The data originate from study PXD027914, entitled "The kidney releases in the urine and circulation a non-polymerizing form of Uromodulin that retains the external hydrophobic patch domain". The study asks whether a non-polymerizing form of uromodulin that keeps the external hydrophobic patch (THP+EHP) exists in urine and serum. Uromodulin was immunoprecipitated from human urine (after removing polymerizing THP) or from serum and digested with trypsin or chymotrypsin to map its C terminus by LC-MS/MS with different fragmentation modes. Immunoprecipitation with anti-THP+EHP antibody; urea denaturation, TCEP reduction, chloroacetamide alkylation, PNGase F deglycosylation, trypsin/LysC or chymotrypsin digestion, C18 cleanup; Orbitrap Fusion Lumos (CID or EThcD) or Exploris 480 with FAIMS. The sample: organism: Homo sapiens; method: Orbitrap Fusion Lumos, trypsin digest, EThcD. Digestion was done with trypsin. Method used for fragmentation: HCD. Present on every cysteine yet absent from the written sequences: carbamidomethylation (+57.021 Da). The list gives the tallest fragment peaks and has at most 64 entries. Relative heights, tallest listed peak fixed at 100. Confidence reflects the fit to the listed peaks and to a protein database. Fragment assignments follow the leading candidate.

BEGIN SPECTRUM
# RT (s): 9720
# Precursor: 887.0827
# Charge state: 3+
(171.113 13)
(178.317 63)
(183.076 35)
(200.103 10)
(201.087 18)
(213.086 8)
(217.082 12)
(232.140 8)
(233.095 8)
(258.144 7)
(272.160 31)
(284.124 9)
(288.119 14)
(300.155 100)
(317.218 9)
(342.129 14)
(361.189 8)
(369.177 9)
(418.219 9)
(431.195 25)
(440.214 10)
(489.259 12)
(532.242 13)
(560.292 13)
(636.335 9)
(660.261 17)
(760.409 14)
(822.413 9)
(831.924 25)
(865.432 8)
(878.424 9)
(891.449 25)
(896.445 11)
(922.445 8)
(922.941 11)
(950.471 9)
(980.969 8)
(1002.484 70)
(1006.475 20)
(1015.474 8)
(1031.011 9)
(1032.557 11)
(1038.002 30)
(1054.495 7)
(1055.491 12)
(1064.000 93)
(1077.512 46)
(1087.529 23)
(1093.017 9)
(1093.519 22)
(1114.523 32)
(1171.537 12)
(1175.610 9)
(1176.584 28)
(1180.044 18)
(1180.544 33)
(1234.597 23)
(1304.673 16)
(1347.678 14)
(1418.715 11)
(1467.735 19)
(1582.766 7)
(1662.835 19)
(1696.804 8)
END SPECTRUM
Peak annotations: no assignments
Top candidate: none found
Observed mass: 2658.226 Da